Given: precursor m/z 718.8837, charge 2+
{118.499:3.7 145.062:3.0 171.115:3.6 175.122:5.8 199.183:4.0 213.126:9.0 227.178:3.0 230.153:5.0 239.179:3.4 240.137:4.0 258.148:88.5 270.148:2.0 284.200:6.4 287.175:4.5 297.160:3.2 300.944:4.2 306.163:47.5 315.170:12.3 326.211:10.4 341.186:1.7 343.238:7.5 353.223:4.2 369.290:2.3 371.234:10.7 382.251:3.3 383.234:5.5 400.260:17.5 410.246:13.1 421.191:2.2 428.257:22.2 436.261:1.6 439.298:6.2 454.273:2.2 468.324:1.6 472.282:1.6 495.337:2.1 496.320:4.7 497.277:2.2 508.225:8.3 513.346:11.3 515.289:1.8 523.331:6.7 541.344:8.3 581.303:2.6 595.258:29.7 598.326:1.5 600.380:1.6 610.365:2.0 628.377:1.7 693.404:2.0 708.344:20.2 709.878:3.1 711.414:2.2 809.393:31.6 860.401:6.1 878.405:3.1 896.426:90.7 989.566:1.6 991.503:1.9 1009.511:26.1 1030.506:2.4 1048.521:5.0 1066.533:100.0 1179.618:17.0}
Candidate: SGLLGLSTISSDMR
ID confidence: 50%
Close rivals: SGLLGISTISSDMR (50%)
Leucine and isoleucine cannot be told apart here.
Neutral mass: 1435.753 Da
Peak labels for the leading candidate: 145.062 -> b2, 171.115 -> int. GL, 175.122 -> y1, 199.183 -> int. LL-CO, 227.178 -> int. LL, 230.153 -> a3, 240.137 -> b3-H2O, 258.148 -> b3, 284.200 -> int. GLL, 306.163 -> y2, 343.238 -> a4, 353.223 -> b4-H2O, 371.234 -> b4, 400.260 -> a5, 410.246 -> b5-H2O, 421.191 -> y3, 428.257 -> b5, 508.225 -> y4, 513.346 -> a6, 523.331 -> b6-H2O, 541.344 -> b6, 581.303 -> y11-H2O++, 595.258 -> y5, 600.380 -> a7, 610.365 -> b7-H2O, 628.377 -> b7, 708.344 -> y6, 709.878 -> p-H2O++, 711.414 -> b8-H2O, 809.393 -> y7, 896.426 -> y8, 991.503 -> y9-H2O, 1009.511 -> y9, 1048.521 -> y10-H2O, 1066.533 -> y10, 1179.618 -> y11

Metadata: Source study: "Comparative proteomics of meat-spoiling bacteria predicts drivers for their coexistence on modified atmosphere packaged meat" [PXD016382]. Sample conditions: material: bacterial cells; medium: meat simulation medium; time: exponential growth phase. Proteins were subjected to digestion with trypsin. The instrument was Q Exactive HF-X, and the fragmentation method was HCD.